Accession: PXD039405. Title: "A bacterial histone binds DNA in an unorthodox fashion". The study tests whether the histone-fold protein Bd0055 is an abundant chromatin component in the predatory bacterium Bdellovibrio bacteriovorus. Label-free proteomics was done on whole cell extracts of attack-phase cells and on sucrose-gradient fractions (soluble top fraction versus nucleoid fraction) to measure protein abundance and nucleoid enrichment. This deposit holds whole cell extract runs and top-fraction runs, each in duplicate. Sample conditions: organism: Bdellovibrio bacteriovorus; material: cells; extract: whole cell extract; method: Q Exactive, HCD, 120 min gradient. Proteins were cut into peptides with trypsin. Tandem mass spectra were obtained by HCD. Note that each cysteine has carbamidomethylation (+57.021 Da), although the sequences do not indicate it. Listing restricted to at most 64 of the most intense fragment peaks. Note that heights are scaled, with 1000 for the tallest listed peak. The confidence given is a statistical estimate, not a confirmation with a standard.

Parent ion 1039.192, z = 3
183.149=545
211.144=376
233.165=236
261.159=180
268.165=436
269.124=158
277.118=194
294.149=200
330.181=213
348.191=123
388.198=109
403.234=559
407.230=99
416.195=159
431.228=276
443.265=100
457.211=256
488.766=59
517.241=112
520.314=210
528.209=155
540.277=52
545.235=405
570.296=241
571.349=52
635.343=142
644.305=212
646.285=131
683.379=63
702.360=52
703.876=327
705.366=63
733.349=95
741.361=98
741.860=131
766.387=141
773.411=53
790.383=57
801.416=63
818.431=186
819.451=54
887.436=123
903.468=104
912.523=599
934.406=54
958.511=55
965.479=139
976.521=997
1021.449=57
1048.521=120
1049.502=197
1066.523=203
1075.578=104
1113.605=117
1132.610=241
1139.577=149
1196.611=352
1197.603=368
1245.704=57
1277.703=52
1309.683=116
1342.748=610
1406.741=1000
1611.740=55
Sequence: LFSLSGNVM(ox)TPGNFEVPLGYPLMDLIM(ox)K - confident
Formula: C142H223N31O41S3; Share of listed intensity explained: 79%; Cleavages seen: 15 of 27; Protein's organism: Bdellovibrio bacteriovorus; Observed mass: 3114.554 Da; Residues whose order the peaks leave open: L1-F2, L4-V8, P11-V16, P21-L22, M27-K28
Fragment annotation:
183.149=545 <PL-CO internal>
211.144=376 <PL internal>
233.165=236 <a2>
261.159=180 <b2>
268.165=436 <PLG internal>
269.124=158 <PGN internal>
277.118=194 <y2-NH3>
294.149=200 <y2>
330.181=213 <b3-H2O>
348.191=123 <b3>
388.198=109 <n/a>
403.234=559 <n/a>
407.230=99 <y3>
416.195=159 <PGNF internal>
431.228=276 <y7-H2O^2>
443.265=100 <b4-H2O>
457.211=256 <PLMD internal>
488.766=59 <y8^2>
517.241=112 <n/a>
520.314=210 <y4>
528.209=155 <n/a>
540.277=52 <n/a>
545.235=405 <PGNFE internal>
570.296=241 <y9^2>
571.349=52 <y5-CH4SO>
635.343=142 <y5>
644.305=212 <PGNFEV internal>
646.285=131 <n/a>
683.379=63 <PLMDLI internal>
702.360=52 <b7-NH3>
703.876=327 <y12^2>
705.366=63 <n/a>
733.349=95 <n/a>
741.361=98 <n/a>
741.860=131 <n/a>
766.387=141 <y6>
773.411=53 <n/a>
790.383=57 <n/a>
801.416=63 <b8-NH3>
818.431=186 <b8>
819.451=54 <n/a>
887.436=123 <n/a>
903.468=104 <n/a>
912.523=599 <y8-CH4SO>
934.406=54 <n/a>
958.511=55 <y8-H2O>
965.479=139 <b9>
976.521=997 <y8>
1021.449=57 <n/a>
1048.521=120 <b10-H2O>
1049.502=197 <b10-NH3>
1066.523=203 <b10>
1075.578=104 <n/a>
1113.605=117 <n/a>
1132.610=241 <y10-CH4SO>
1139.577=149 <y9>
1196.611=352 <y10>
1197.603=368 <n/a>
1245.704=57 <n/a>
1277.703=52 <n/a>
1309.683=116 <y11>
1342.748=610 <y12-CH4SO>
1406.741=1000 <y12>
1611.740=55 <n/a>